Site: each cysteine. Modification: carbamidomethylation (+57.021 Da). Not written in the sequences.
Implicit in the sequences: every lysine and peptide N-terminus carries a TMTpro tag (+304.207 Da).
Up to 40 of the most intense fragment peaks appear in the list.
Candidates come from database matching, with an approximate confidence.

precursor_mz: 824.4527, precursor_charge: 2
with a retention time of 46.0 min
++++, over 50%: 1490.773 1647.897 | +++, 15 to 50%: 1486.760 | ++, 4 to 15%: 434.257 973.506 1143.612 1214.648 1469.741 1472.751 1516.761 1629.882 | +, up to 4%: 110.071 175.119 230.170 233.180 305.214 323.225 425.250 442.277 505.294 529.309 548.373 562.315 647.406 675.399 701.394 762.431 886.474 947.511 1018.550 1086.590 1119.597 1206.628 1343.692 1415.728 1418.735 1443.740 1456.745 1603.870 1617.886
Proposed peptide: EAGLSGQATSPLGR
Certainty: 0.99
PTMs: only the fixed ones
Chemical formula: C63[13C]7H119N19[15N]2O24
Calculated mass: 1646.8912 Da
Precursor mass error: -0.2 ppm
Intensity explained: 51%
Cleavages seen: 10 of 13
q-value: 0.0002
Precursor neutral mass: 1646.891 Da
Ion assignments: 175.119 (y_1); 305.214 (cleaved tag); 425.250 (y_4-NH3); 434.257 (b_1); 442.277 (y_4); 505.294 (b_2); 529.309 (y_5); 562.315 (b_3); 647.406 (a_4); 675.399 (b_4); 701.394 (y_7); 762.431 (b_5); 886.474 (y_9); 947.511 (b_7); 973.506 (y_10); 1018.550 (b_8); 1086.590 (y_11); 1119.597 (b_9); 1143.612 (y_12); 1206.628 (b_10); 1214.648 (y_13); 1647.897 (parent)

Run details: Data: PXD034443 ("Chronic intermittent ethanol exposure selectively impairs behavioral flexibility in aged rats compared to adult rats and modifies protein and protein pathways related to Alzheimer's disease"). The sample is from Rattus norvegicus. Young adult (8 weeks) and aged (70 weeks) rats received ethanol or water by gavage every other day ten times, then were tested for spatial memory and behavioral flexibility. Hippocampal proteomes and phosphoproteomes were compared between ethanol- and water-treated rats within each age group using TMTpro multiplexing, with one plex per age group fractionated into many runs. Conditions of this sample: material: hippocampus; time: aged (70 weeks old at start); tmt mix: ethanol gavage and water gavage rats; fraction: 20. Protease for the digest: trypsin. Acquisition was done on Q Exactive HF.